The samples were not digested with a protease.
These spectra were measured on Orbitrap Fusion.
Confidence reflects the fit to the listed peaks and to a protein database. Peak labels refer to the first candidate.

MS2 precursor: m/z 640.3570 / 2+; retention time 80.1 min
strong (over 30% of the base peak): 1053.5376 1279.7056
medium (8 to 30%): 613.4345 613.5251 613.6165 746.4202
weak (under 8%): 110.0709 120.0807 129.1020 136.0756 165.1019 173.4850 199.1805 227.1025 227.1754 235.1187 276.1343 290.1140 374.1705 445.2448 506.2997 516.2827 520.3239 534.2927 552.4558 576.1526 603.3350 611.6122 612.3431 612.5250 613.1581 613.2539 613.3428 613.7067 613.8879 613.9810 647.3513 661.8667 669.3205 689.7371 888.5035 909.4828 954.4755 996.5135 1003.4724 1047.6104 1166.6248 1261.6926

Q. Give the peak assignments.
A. 520.3239: y4, 746.4202: y6 +PE, 909.4828: y7 +Y, 996.5135: y8 +S, 1053.5376: y9 +G, 1166.6248: y10 +L, 227.1754: b2 +LL, 534.2927: b5 +GSY, 516.2827: b5-H2O, 199.1805: a2, 506.2997: a5, 1279.7056: precursor, 374.1705: internal PEF, 120.0807: imm. F, 136.0756: imm. Y

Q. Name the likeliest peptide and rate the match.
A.
- LLGSYPEFVRV - 0.99

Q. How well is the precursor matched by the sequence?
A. Since the calculated m/z is 640.3559, the error works out to +1.7 ppm.

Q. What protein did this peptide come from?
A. Ribosomal oxygenase 1 (RIOX1, Q9H6W3), residues 598 to 608.

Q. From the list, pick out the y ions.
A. y4, y6, y7, y8, y9 and y10.

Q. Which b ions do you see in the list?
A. b2 and b5.